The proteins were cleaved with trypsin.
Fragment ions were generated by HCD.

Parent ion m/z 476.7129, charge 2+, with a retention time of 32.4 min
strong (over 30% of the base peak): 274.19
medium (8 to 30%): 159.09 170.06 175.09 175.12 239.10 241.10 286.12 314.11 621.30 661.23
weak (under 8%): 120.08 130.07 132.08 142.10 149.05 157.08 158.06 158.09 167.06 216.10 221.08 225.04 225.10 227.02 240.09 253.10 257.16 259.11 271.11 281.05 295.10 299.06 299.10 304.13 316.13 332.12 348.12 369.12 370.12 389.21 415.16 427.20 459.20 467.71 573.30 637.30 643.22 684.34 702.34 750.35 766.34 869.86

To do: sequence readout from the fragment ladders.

Precursor m/z = 476.7129, charge = 2+, neutral mass = 951.411 Da.

y series, read from the C-terminus, starting from water plus a proton (19.018):
y1 175.12: +156.10 = R
y2 274.19: +99.07 = V
y3 389.21: +115.02 = D
y5 637.30: +248.09 = maybe M(+15.99) + T; order not shown
y6 766.34: +129.04 = E
Between the last y ion and the whole peptide (MH+): 186.08 = W

Putting the steps together: WE<248.09>DVR. This is not a full sequence.

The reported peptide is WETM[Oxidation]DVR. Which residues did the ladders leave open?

248.09 = TM[Oxidation] (calculated 248.083)
Whole peptide: calculated 951.412 Da, measured 951.411.

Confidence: 99%
Peak assignments:
y1	175.12
y2	274.19
y3	389.21
y5	637.30
y6	766.34
b2	316.13
y1-NH3	158.09
y2-NH3	257.16
y5-CH4SO	573.30
y6-CH4SO	702.34
b5-H2O	661.23
p-H2O^2+	467.71
immonium W	159.09